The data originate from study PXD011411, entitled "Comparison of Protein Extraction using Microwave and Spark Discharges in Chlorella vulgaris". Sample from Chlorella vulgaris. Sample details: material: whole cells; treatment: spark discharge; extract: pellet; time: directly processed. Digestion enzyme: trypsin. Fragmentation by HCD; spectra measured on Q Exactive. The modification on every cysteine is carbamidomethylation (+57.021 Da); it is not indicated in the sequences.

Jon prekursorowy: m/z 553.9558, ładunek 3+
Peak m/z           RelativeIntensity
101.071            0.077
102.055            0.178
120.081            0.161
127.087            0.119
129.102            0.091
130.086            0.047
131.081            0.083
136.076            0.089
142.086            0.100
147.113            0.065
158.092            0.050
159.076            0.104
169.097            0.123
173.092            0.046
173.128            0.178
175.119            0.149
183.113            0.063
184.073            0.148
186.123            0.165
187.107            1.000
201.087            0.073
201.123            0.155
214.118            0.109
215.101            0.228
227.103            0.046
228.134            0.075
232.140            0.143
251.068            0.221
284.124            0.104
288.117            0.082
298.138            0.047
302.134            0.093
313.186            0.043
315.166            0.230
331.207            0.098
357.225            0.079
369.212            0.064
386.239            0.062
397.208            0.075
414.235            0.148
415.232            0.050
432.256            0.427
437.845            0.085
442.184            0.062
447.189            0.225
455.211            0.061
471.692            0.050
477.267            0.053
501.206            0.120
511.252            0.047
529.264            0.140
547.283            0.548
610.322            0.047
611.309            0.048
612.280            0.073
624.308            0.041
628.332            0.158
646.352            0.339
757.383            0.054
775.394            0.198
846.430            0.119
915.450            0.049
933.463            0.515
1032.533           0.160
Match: DVSLNVVSAEVDTVGR (confidence 99%)
PTMs: none | Calculated mass: 1658.8475 Da | Intensity explained: 74% | Cleavages seen: 13 of 15 | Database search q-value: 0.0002 | From protein: ACT domain-containing protein (D9Q98_002301, A0A9D4TW48) | Protein's organism: Chlorella vulgaris | Precursor neutral mass: 1658.846 Da | Stretches of unproven order: D1-V2, L4-N5
Matched peaks: {"y1": 175.12, "y2": 232.14, "y3": 331.21, "y4": 432.26, "y5": 547.28, "y6": 646.35, "y7": 775.39, "y8": 846.43, "y9": 933.46, "y10": 1032.53, "b2": 215.10, "b3": 302.13, "b5": 529.26, "b6": 628.33, "y1-17": 158.09, "y4-17": 415.23, "y6-17^2": 315.17, "y7-18": 757.38, "y9-18": 915.45, "b3-18": 284.12, "b4-18": 397.21, "b5-18": 511.25, "b6-18": 610.32, "b6-17": 611.31, "a2": 187.11, "SA-28 internal": 131.08, "SA internal": 159.08, "AE-28 internal": 173.09, "SL-28 internal": 173.13, "SL-18 internal": 183.11, "NV-28 internal": 186.12, "AE internal": 201.09, "SL internal": 201.12, "NV internal": 214.12, "LN internal": 228.13, "SAE internal": 288.12, "NVV internal": 313.19, "VSLN internal": 414.24, "Imm-E": 102.06}